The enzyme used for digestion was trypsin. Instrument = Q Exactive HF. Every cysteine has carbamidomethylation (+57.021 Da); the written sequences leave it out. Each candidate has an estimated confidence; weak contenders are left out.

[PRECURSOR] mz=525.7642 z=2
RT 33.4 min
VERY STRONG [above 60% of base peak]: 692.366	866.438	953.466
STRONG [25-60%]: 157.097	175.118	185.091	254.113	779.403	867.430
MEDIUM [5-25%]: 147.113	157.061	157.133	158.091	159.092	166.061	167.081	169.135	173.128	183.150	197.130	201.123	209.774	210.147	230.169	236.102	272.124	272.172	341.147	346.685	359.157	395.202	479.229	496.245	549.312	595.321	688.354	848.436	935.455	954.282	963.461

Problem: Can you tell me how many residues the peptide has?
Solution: Residues: 10.

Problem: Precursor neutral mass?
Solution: It comes to 1049.514 Da, via (m/z − 1.00728) × 2.

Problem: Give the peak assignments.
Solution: 175.118 (y1 +R), 395.202 (y3 +GY), 496.245 (y4 +T), 595.321 (y5 +V), 692.366 (y6 +P), 346.685 (y6++), 779.403 (y7 +S), 866.438 (y8 +S), 953.466 (y9 +S), 185.091 (b2 +PS), 272.124 (b3 +S), 359.157 (b4 +S), 158.091 (y1-NH3), 479.229 (y4-NH3), 848.436 (y8-H2O), 935.455 (y9-H2O), 167.081 (b2-H2O), 254.113 (b3-H2O), 341.147 (b4-H2O), 157.097 (a2), 169.135 (int(PV-CO)), 173.128 (int(VT-CO)), 197.130 (int(PV)), 201.123 (int(VT))

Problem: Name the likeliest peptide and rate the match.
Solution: PSSSPVTGYR (prob. 0.99)